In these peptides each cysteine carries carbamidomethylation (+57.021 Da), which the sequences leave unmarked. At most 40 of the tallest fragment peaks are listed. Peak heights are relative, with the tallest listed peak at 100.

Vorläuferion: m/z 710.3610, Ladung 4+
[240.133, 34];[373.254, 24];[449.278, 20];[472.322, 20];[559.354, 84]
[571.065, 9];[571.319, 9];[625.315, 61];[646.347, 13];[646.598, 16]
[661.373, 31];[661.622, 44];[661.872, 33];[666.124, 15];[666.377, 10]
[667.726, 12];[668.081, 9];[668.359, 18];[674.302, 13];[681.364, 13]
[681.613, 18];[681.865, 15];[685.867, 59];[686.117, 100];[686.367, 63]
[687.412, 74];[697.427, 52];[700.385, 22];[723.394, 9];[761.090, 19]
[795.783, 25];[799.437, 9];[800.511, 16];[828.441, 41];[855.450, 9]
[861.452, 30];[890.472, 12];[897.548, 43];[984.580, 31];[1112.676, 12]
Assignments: nothing assigned
Best hit: no confident match
Measured neutral mass: 2837.415 Da

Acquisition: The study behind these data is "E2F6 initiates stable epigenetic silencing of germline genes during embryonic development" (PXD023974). Biological source: Mus musculus. Conditions of this sample: strain: E14TG2a embryonic stem cells; material: nuclear extract; genotype: 3xHA-E2F6 expressing; treatment: anti-HA immunoprecipitation. The experiment used Q Exactive Plus as its mass spectrometer.